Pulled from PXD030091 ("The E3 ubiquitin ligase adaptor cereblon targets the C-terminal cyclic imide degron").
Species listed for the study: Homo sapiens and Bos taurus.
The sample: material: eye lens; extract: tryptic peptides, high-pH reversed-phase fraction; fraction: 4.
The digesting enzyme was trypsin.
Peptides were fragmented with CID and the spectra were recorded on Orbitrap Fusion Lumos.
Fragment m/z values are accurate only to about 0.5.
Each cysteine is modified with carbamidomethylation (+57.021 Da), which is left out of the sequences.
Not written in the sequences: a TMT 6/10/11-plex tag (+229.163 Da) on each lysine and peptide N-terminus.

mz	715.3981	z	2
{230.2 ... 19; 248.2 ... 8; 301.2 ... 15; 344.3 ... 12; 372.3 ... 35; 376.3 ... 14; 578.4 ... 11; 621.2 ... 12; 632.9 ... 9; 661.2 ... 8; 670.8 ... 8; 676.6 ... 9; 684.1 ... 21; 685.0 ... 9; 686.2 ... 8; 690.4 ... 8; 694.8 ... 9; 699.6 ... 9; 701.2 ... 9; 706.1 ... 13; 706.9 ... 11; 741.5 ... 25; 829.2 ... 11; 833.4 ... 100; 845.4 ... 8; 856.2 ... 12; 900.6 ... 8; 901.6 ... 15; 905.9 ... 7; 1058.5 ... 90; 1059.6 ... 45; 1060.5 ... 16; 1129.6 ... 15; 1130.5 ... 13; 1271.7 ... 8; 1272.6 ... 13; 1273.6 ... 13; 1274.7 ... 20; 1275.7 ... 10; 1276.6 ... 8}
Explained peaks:
376.3 y1 +K
578.4 y3 +MA
741.5 y4 +Y
1058.5 y7 +PGY
1129.6 y8 +A
301.2 b1 +A
372.3 b2 +A
344.3 a2
1059.6 y7 isotope
1130.5 y8 isotope
Match: AAPGYYMAK
Probability correct: 99%
Lower-ranked matches: -
Modifications: only the fixed ones
Elemental formula: C61[13C]8H106N12[15N]2O16S
Calculated monoisotopic mass: 1428.7841 Da
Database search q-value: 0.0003
Protein match: Glycogen phosphorylase, liver form (PYGL, Q0VCM4)
Residues: 610-618
Order not fixed by the main ion series: P3-Y5, M7-A8